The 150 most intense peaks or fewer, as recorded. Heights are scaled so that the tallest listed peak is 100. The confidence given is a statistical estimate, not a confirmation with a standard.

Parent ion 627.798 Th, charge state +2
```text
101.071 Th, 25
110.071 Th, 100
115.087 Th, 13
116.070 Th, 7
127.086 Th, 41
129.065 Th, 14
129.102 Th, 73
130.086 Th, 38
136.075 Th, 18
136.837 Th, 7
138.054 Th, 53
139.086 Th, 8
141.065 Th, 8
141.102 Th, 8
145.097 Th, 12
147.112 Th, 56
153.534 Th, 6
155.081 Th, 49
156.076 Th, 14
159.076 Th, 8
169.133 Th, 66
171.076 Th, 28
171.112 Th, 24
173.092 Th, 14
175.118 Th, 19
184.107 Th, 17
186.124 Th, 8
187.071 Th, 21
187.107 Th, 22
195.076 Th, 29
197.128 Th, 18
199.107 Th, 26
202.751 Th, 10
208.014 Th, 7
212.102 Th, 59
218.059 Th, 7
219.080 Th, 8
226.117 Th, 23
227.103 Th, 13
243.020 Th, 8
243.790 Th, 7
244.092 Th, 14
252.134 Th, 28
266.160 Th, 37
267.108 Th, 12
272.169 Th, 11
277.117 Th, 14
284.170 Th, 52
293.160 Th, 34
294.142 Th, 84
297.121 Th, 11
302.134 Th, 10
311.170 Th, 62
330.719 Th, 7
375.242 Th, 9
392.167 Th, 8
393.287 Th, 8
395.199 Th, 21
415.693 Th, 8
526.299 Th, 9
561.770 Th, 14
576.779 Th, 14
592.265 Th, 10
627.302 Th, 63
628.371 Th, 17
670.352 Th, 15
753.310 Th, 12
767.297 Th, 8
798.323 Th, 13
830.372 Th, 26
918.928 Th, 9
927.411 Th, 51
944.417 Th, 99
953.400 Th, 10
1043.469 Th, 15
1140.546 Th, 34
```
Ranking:
- NPVNC[Carbamidomethyl]GSIEHK 0.99
PTMs: carbamidomethylation on C5
Molecular formula: C51H83N17O18S
Share of listed intensity explained: 56%
Peak assignments: y1 147.112, y2 284.170, y4 526.299, y6 670.352, y7 830.372, y7^2 415.693, y8 944.417, y10 1140.546, b2 212.102, b3 311.170, y1-18 129.102, y1-17 130.086, y2-18 266.160, y3-18 395.199, y8-17 927.411, y10-18^2 561.770, b2-17 195.076, b3-18 293.160, b3-17 294.142, b9-18 953.400, a2 184.107, internal-PV-28 169.133, internal-PV 197.128, internal-C[Carbamidomethyl]G 218.059, internal-EH 267.108, immonium H 110.071

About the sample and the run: Digestion: trypsin. The mass spectrometer was Q Exactive. Fragments with a clear isotope pattern were recalculated as singly charged ions.